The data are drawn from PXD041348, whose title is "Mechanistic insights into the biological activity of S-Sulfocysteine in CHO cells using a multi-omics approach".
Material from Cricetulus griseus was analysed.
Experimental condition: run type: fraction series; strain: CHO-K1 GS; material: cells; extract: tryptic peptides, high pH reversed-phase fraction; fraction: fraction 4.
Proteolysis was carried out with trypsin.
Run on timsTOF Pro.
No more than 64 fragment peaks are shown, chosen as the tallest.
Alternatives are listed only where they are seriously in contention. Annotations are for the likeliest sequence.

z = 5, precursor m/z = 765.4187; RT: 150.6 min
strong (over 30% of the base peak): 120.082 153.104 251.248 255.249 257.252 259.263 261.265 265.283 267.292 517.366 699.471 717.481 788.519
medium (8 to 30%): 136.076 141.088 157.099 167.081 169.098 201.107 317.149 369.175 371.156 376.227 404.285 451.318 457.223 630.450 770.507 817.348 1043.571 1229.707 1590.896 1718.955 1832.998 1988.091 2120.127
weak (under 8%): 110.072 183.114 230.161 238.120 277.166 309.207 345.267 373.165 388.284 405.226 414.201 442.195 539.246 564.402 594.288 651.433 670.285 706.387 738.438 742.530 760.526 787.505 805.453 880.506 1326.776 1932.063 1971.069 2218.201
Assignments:
451.32 y1+ +K(+304.21)
564.40 y2+ +L
651.43 y3+ +S
880.51 y5+ +DN
1043.57 y6+ +Y
738.44 y7++ +K(+304.21)
1590.90 y8+ +D
1718.96 y9+ +Q
1833.00 y10+ +N
1932.06 y11+ +V
2120.13 y13+ +MG
404.29 b1+ +(+304.21)-V
517.37 b2+ +I
630.45 b3+ +I
717.48 b4+ +S
788.52 b5+ +A
1229.71 b10+
1971.07 y12-H2O+
699.47 b4-H2O+
770.51 b5-H2O+
760.53 a5+
371.16 int(PSAD)
442.20 int(PSADA)
539.25 int(PSADAP)
120.08 imm. F
136.08 imm. Y
Interpretation: (+304.21)-VIISAPSADAPMFVMGVNQDK(+304.21)YDNSLK(+304.21)
Match confidence: 0.99
Alternative assignments: none close
Mods: a TMTpro tag on the N-terminus, a TMTpro tag on K21 and a TMTpro tag on K27
Chemical formula: C152[13C]21H279N35[15N]6O50S2
Monoisotopic mass: 3822.0518 Da
Matched intensity: 31%
Bond coverage: 17 of 26
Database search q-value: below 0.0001
Neutral mass: 3822.057 Da
Stretches of unproven order: P6-A10, P11-V14, M15-G16, D23-N24